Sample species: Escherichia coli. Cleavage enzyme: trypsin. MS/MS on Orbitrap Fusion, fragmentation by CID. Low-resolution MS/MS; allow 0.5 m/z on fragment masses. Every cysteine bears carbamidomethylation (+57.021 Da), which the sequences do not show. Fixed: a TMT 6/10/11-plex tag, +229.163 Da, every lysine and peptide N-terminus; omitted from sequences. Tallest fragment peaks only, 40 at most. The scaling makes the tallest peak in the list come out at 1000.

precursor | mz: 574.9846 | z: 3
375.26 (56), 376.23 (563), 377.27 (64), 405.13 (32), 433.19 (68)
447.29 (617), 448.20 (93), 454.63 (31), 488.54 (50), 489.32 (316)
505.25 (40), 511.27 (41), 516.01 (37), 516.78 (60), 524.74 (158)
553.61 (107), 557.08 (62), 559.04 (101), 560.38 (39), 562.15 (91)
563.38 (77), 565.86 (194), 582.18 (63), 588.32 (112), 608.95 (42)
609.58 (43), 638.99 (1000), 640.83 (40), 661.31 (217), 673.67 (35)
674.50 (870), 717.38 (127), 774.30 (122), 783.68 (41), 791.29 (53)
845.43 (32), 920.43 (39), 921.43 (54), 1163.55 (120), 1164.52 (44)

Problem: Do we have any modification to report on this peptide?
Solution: Modifications to report: none.

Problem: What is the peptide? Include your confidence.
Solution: DFADIEGADIAK (0.99)

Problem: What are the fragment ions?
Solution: 376.23 -> y1; 377.27 -> y1 13C; 447.29 -> y2; 448.20 -> y2 13C; 489.32 -> b7 2+; 524.74 -> b8 2+; 560.38 -> y3; 582.18 -> b9 2+; 638.99 -> b10 2+; 661.31 -> b4-NH3; 674.50 -> b11 2+; 791.29 -> b5; 920.43 -> b6; 1163.55 -> b9; 1164.52 -> b9 13C

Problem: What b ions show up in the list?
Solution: b5, b6, b7, b8, b9, b10 and b11.

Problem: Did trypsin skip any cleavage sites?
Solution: None were missed.

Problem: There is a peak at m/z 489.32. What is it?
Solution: You are looking at b7 2+ at m/z 489.32, which corresponds to the first 7 residues (DFADIEG), charge 2+.

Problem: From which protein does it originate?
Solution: 2',3'-cyclic-nucleotide 2'-phosphodiesterase/3'-nucleotidase (cpdB, P08331), residues 266 to 277.